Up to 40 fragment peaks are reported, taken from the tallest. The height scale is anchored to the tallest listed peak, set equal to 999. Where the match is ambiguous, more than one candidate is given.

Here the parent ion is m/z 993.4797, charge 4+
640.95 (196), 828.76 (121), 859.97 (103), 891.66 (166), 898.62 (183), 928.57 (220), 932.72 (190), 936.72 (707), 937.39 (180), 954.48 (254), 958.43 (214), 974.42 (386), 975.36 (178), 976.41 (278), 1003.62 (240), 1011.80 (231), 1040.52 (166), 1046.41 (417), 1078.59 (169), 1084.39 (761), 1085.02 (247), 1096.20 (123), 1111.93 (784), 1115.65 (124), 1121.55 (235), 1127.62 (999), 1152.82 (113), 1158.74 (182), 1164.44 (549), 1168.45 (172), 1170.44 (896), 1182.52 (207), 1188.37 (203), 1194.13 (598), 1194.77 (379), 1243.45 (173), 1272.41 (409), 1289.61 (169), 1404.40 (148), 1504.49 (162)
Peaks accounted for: y10^2 at 640.95, y13^2 +FID at 828.76, y17^2 at 1011.80, y19^2 +SI at 1111.93, y20^2 +I at 1168.45, y22^2 +QN at 1289.61, y22^3 at 859.97, y24^2 +DD at 1404.40, y24^3 at 936.72, y25^3 +L at 974.42, y26^2 +S at 1504.49, y27^3 +E at 1046.41, y28^3 +N at 1084.39, y29^3 +E at 1127.62, y30^3 +E at 1170.44, y31^3 +A at 1194.13, y33^3 +SF at 1272.41
Peptide call: GVSFAEENESLDDQNISIAGHTFIDRPNYQFTNLK selected as M+1 (70%) or GVSFAEENESLDDQNISIAGHTFIDRPNYQFTN(+0.98)LK (5%) or GVSFAEENESLDDQNISIAGHTFIDRPN(+0.98)YQFTNLK (5%)

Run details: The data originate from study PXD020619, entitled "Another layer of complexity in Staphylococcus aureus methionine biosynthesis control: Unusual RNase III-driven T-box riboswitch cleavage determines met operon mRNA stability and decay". The sample analysed here came from Staphylococcus aureus subsp. aureus str. Newman. Digestion was done with trypsin. MS/MS fragmentation: CID. Low-resolution MS/MS; allow 0.5 m/z on fragment masses.